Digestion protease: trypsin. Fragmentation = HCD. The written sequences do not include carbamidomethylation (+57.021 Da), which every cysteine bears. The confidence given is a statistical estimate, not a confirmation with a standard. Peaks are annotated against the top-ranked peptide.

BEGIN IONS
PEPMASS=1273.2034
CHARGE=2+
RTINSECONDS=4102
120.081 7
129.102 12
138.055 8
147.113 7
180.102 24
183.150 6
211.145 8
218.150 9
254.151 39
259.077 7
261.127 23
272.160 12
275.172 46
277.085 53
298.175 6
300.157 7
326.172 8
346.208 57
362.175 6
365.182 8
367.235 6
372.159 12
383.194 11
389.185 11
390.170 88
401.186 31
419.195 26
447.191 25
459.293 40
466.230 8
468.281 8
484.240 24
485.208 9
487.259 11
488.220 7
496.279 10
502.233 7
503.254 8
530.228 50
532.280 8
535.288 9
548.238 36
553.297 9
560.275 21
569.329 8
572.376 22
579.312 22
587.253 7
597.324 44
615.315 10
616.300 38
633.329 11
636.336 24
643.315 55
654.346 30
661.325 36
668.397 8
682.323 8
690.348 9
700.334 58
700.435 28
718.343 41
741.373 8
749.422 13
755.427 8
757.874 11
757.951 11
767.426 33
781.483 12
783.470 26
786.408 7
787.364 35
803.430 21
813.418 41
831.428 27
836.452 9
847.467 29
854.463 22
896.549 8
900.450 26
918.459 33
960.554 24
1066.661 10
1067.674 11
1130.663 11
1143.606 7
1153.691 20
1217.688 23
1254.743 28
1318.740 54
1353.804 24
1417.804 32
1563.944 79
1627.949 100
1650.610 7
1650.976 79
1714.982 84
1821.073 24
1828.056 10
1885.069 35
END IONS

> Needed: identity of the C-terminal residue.
K, that is, lysine.

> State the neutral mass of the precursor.
Neutral mass: 2544.392 Da; formula: (m/z − 1.00728) × 2.

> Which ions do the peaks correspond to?
147.113 → y1 +K
218.150 → y2 +A
275.172 → y3 +G
346.208 → y4 +A
459.293 → y5 +L
572.376 → y6 +L
700.435 → y7 +Q
847.467 → y8 +M[+15.9949]
960.554 → y9 +I
1130.663 → y11 +GL
1217.688 → y12 +S
1318.740 → y13 +T
1417.804 → y14 +V
1627.949 → y16 +PI
1714.982 → y17 +S
1828.056 → y18 +I
1885.069 → y19 +G
272.160 → b3 +GTL
419.195 → b4 +M[+15.9949]
548.238 → b5 +E
661.325 → b6 +L
718.343 → b7 +G
831.428 → b8 +I
918.459 → b9 +S
129.102 → y1-H2O
783.470 → y8-CH4SO
1066.661 → y11-CH4SO
1153.691 → y12-CH4SO
1254.743 → y13-CH4SO
1353.804 → y14-CH4SO
1563.944 → y16-CH4SO
1650.976 → y17-CH4SO
1821.073 → y19-CH4SO
254.151 → b3-H2O
401.186 → b4-H2O
484.240 → b5-CH4SO
530.228 → b5-H2O
597.324 → b6-CH4SO
643.315 → b6-H2O
654.346 → b7-CH4SO
700.334 → b7-H2O
767.426 → b8-CH4SO
813.418 → b8-H2O
854.463 → b9-CH4SO
900.450 → b9-H2O
633.329 → a6
690.348 → a7
803.430 → a8
183.150 → int(PI-CO)
211.145 → int(PI)
259.077 → int(M[+15.9949]E-H2O)
261.127 → int(LM[+15.9949])
277.085 → int(M[+15.9949]E)
298.175 → int(ISP)
300.157 → int(ELG)
362.175 → int(TLM[+15.9949])
372.159 → int(LM[+15.9949]E-H2O)
389.185 → int(IM[+15.9949]Q)
390.170 → int(LM[+15.9949]E)
447.191 → int(M[+15.9949]ELG)
503.254 → int(LM[+15.9949]EL)

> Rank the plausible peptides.
GTLM[+15.9949]ELGISPIVTSGLIM[+15.9949]QLLAGAK
Reliability: 0.99

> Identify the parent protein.
Protein transport protein Sec61 subunit alpha-like 2 (sec61al2, Q90YL4, Danio rerio), residues 74 to 98; number of other genes with the same peptide: 4.

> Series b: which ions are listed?
b3, b4, b5, b6, b7, b8 and b9.